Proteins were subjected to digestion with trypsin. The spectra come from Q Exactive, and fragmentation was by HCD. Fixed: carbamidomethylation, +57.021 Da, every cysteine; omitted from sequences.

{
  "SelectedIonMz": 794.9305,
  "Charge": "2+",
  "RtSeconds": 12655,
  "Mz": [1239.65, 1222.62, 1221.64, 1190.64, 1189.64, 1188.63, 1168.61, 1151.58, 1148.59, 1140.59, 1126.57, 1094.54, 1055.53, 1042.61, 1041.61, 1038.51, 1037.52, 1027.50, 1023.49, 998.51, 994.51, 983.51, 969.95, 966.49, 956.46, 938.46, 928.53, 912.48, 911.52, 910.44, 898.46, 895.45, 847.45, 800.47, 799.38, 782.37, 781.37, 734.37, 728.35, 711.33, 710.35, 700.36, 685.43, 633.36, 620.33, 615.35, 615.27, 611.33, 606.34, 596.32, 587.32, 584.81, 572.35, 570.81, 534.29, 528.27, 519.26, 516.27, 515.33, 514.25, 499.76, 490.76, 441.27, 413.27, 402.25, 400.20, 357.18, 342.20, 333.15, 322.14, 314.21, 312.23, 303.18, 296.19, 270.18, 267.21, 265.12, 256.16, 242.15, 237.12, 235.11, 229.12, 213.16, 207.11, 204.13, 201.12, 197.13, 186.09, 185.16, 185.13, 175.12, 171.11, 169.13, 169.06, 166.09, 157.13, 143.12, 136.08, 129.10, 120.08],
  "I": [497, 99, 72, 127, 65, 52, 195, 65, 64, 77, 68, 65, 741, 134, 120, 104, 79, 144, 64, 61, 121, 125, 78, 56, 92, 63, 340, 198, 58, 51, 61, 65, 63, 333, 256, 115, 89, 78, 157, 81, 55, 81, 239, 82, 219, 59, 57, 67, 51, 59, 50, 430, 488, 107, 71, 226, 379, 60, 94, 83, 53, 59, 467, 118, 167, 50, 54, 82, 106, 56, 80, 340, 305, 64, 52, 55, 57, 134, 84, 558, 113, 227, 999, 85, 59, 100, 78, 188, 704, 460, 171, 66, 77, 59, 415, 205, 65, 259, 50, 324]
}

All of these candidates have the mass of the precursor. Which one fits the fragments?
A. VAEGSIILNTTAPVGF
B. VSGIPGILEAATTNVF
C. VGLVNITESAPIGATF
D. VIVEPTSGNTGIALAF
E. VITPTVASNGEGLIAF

Answer: D
Matching b and y ions: 3 for A, 1 for B, 2 for C, 10 for D and 6 for E.

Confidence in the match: 99%
Annotation: 120.08 immonium F, 166.09 y1, 185.16 a2, 213.16 b2, 237.12 y2, 242.15 int. GIA, 256.16 int. ALA, 312.23 b3, 342.20 int. IVE, 413.27 a4, 441.27 b4, 998.51 b10, 1037.52 b11-18, 1038.51 b11-17, 1055.53 b11, 1148.59 y12, 1151.58 b12-17, 1168.61 b12, 1221.64 b13-18, 1222.62 b13-17, 1239.65 b13